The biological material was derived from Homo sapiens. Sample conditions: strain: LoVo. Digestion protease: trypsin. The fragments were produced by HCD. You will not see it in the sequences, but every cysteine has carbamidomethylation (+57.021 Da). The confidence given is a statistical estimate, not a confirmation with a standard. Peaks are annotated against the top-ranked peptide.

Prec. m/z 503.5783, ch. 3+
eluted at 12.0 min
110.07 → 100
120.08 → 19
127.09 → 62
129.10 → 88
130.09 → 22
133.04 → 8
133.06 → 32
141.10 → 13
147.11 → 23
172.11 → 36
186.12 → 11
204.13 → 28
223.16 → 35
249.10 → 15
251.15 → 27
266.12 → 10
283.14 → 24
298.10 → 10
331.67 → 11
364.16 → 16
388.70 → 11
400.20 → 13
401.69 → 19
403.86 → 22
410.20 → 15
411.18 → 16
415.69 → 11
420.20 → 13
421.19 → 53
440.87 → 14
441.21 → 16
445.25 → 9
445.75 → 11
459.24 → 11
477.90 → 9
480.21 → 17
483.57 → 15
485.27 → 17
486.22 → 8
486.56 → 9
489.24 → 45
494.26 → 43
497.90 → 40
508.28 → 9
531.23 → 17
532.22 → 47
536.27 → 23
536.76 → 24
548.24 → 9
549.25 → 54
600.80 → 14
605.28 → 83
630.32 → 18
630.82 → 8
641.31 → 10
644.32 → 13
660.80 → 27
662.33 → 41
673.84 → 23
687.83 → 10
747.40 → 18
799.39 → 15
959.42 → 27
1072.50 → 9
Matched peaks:
imm H	110.07
y1-H2O	129.10
y10^2	605.28
y5	549.25
y4	421.19
y5-NH3	532.22
y6	662.33
p-NH3^3	497.90
b1	172.11
internal-HI-CO	223.16
y2	204.13
y11-NH3^2	660.80
internal-HI	251.15
y8	959.42
y9^2	536.76
b2-NH3	283.14
y1	147.11
b8-NH3^2	536.27
y1-NH3	130.09
y10^3	403.86
y8^2	480.21
y3	364.16
y7	799.39
b3-NH3	420.20
y7^2	400.20
y6^2	331.67
y2-H2O	186.12
b6-NH3^2	415.69
internal-CH	298.10
internal-HICH	548.24
y9	1072.50
imm C(cam)	133.04
Top candidate: [+43.0058]-KQHICHIQGCGK
Posterior probability: 99%
Modified residues: carbamylation on the N-terminus | Chemical formula: C61H101N23O18S2 | Mass error: -0.4 ppm | From protein: Transcription factor Sp1 (SP1, P08047) | Protein positions: 624-635 | Measured neutral mass: 1507.713 Da | Order not fixed by the main ion series: none